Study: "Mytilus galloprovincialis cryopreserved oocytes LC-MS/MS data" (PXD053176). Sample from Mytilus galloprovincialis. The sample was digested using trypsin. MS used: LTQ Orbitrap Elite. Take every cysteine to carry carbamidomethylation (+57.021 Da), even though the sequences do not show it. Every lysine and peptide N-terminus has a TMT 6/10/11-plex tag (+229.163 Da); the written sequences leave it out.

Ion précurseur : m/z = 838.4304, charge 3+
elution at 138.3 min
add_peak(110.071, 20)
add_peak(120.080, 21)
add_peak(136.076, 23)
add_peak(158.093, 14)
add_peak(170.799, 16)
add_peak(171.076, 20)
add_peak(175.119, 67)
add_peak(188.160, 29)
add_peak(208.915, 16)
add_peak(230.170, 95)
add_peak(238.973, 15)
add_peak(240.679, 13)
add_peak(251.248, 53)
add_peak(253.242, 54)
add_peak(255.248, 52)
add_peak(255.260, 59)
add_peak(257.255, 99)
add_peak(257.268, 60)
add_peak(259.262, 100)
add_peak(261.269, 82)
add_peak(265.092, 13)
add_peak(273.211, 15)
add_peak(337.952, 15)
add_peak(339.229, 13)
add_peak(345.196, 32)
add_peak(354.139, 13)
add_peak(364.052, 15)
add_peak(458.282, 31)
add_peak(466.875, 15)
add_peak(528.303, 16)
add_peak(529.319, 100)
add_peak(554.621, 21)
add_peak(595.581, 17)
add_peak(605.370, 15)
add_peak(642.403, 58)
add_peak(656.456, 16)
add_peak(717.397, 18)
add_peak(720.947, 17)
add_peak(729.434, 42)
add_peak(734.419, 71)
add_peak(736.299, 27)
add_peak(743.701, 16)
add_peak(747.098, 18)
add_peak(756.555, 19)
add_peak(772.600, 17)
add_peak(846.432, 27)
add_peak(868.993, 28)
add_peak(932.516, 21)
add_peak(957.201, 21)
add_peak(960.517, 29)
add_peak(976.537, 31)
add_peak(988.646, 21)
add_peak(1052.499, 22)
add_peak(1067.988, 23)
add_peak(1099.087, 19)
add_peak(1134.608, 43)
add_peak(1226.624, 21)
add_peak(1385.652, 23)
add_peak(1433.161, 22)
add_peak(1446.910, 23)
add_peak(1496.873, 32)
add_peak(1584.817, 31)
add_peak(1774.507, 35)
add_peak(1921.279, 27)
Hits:
  DIALSSGSACTSASLEPSYVLR [90%]
Modifications: only the fixed ones
Chemical formula: C104[13C]4H178N27[15N]O38S
Monoisotopic mass: 2512.2682 Da
Error: +0.5 ppm
Explained intensity: 33%
Backbone bonds with an ion: 10 of 21
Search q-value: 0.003
Species: Mytilus galloprovincialis
Observed mass: 2512.269 Da
Marked peaks:
add_peak(110.071, 20) ?
add_peak(120.080, 21) ?
add_peak(136.076, 23) imm Y
add_peak(158.093, 14) y1-NH3
add_peak(170.799, 16) ?
add_peak(171.076, 20) ?
add_peak(175.119, 67) y1
add_peak(188.160, 29) ?
add_peak(208.915, 16) ?
add_peak(230.170, 95) cleaved tag
add_peak(238.973, 15) ?
add_peak(240.679, 13) ?
add_peak(251.248, 53) ?
add_peak(253.242, 54) ?
add_peak(255.248, 52) ?
add_peak(255.260, 59) ?
add_peak(257.255, 99) ?
add_peak(257.268, 60) ?
add_peak(259.262, 100) ?
add_peak(261.269, 82) ?
add_peak(265.092, 13) ?
add_peak(273.211, 15) ?
add_peak(337.952, 15) ?
add_peak(339.229, 13) ?
add_peak(345.196, 32) b1
add_peak(354.139, 13) ?
add_peak(364.052, 15) ?
add_peak(458.282, 31) b2
add_peak(466.875, 15) ?
add_peak(528.303, 16) ?
add_peak(529.319, 100) b3
add_peak(554.621, 21) ?
add_peak(595.581, 17) ?
add_peak(605.370, 15) ?
add_peak(642.403, 58) b4
add_peak(656.456, 16) ?
add_peak(717.397, 18) y6-NH3
add_peak(720.947, 17) ?
add_peak(729.434, 42) b5
add_peak(734.419, 71) y6
add_peak(736.299, 27) ?
add_peak(743.701, 16) ?
add_peak(747.098, 18) ?
add_peak(756.555, 19) ?
add_peak(772.600, 17) ?
add_peak(846.432, 27) y7-NH3
add_peak(868.993, 28) ?
add_peak(932.516, 21) ?
add_peak(957.201, 21) ?
add_peak(960.517, 29) b8
add_peak(976.537, 31) y8
add_peak(988.646, 21) ?
add_peak(1052.499, 22) ?
add_peak(1067.988, 23) ?
add_peak(1099.087, 19) ?
add_peak(1134.608, 43) y10
add_peak(1226.624, 21) ?
add_peak(1385.652, 23) ?
add_peak(1433.161, 22) ?
add_peak(1446.910, 23) ?
add_peak(1496.873, 32) ?
add_peak(1584.817, 31) ?
add_peak(1774.507, 35) ?
add_peak(1921.279, 27) ?